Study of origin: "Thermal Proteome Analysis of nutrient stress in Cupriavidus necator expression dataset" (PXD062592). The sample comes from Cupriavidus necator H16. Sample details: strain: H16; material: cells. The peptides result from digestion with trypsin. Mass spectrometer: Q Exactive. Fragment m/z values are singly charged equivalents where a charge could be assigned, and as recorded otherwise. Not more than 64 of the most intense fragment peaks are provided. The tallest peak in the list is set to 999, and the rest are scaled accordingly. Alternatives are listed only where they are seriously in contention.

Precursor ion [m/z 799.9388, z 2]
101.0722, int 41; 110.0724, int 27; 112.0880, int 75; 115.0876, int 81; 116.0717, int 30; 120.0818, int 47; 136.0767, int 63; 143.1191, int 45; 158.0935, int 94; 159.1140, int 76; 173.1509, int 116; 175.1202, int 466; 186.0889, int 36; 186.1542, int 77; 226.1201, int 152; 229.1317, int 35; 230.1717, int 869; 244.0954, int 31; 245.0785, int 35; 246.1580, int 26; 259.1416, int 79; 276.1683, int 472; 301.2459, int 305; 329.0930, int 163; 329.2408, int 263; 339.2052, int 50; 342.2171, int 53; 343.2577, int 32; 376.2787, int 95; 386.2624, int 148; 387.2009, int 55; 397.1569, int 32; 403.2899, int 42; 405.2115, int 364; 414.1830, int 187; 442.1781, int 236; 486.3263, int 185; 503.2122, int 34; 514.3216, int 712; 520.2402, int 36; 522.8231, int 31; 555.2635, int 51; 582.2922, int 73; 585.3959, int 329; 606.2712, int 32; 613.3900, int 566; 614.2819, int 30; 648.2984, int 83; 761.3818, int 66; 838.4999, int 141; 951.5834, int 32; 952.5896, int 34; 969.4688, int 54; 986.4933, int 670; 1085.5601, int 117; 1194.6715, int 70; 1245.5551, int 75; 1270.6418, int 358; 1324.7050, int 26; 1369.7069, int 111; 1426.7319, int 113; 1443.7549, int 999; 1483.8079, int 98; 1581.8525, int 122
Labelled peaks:
  175.1202 y1 +R
  276.1683 y2 +T
  405.2115 y3 +E
  520.2402 y4 +D
  648.2984 y6 +GA
  761.3818 y7 +L
  986.4933 y9 +PQ
  1085.5601 y10 +V
  1270.6418 y12 +GQ
  329.2408 b1 +(+229.16)-V
  386.2624 b2 +G
  514.3216 b3 +Q
  613.3900 b4 +V
  838.4999 b6 +PQ
  951.5834 b7 +L
  1194.6715 b10 +GAD
  158.0935 y1-NH3
  259.1416 y2-NH3
  387.2009 y3-H2O
  503.2122 y4-NH3
  969.4688 y9-NH3
  301.2459 a1
  486.3263 a3
  585.3959 a4
  186.0889 GQ internal
  226.1201 PQ internal
  244.0954 GAD internal
  245.0785 DE internal
  339.2052 PQL internal
  582.2922 PQLGAD internal
  101.0722 immonium Q
  112.0880 immonium R-NH3
  230.1717 tag ion
  952.5896 b7 iso1
Candidates, best first:
  (+229.16)-VGQVPQLGADETR, very strong
Modified residues: a TMT 6/10/11-plex tag on the N-terminus
Molecular formula: C65[13C]4H116N19[15N]O23
Intensity explained: 69%
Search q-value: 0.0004
Source protein: NADP-dependent succinate-semialdehyde dehydrogenase I (gabD3, Q0K100)
Residues: 38-50
Observed mass: 1597.863 Da